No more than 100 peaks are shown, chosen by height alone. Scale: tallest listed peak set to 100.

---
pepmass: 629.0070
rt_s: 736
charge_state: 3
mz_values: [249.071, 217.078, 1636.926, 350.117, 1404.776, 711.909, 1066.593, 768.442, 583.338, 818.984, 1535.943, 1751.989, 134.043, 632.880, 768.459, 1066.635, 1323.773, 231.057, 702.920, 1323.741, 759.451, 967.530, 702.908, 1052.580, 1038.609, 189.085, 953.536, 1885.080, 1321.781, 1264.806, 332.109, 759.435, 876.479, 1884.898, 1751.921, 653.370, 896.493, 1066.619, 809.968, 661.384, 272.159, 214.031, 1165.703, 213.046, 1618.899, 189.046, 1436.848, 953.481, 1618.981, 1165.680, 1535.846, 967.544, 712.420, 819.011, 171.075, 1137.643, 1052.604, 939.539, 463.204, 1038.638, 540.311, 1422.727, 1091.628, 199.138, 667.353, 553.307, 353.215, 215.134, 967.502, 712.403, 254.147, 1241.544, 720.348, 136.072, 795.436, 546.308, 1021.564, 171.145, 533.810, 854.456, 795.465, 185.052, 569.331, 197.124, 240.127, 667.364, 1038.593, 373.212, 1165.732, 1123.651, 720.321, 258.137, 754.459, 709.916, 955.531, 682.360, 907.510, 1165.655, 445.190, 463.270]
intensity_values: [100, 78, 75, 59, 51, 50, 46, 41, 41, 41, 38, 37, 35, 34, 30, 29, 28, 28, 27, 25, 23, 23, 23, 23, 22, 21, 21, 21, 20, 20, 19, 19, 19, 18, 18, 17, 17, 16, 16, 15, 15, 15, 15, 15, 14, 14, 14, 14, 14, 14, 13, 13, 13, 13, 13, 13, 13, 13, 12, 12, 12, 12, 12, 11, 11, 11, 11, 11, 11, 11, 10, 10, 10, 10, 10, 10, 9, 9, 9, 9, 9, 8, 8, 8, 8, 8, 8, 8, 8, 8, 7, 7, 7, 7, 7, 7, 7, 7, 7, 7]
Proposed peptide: LPGRENKTAVVVGTITDD (confident)
Modifications: none
Molecular formula: C80H137N23O29
Calculated mass: 1883.9953 Da
Mass error: +2.1 ppm
Cleavages seen: 13 of 17
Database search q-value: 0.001
From protein: Large ribosomal subunit protein eL18 (RPL18, Q07020)
Order not fixed by the main ion series: L1-E5
Interpreted peaks: y1 = 134.043, internal-TD-28 = 189.085, internal-TD = 217.078, y2-18 = 231.057, y2 = 249.071, internal-TAV-18 = 254.147, internal-TAV = 272.159, y3-18 = 332.109, y3 = 350.117, internal-GTIT = 373.212, y4-18 = 445.190, y4 = 463.204, b10(2+) = 533.810, b5 = 553.307, b11(2+) = 583.338, b12(2+) = 632.880, b13(2+) = 661.384, b6 = 667.353, internal-PGRENK = 682.360, b14-18(2+) = 702.908, b14(2+) = 711.909, b14(2+) M+1 = 712.403, b14(2+) M+1 = 712.420, y7 = 720.348, b15-18(2+) = 759.451, b15(2+) = 768.442, b7 = 795.436, b16-18(2+) = 809.968, b16(2+) = 818.984, b17(2+) = 876.479, b8 = 896.493, a9 = 939.539, b9 = 967.530, a10 = 1038.609, b10 = 1066.593, b11 = 1165.680, b13 = 1321.781, b14-18 = 1404.776, b15 = 1535.846, b16-18 = 1618.899, b16 = 1636.926, b17 = 1751.989

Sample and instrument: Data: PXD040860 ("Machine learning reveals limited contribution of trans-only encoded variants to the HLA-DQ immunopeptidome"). Source species: Homo sapiens. Recorded for this sample: run type: fraction series; strain: IHW09060; material: HLA-homozygous B lymphoblastoid cells; medium: RPMI with 15% fetal bovine serum and sodium pyruvate; extract: HLA-DQ-bound peptides (SPVL3 antibody affinity eluate); fraction: RP-HPLC fraction 19. Note that the peptides were measured with no protease digestion. The experiment used TripleTOF 5600 as its mass spectrometer.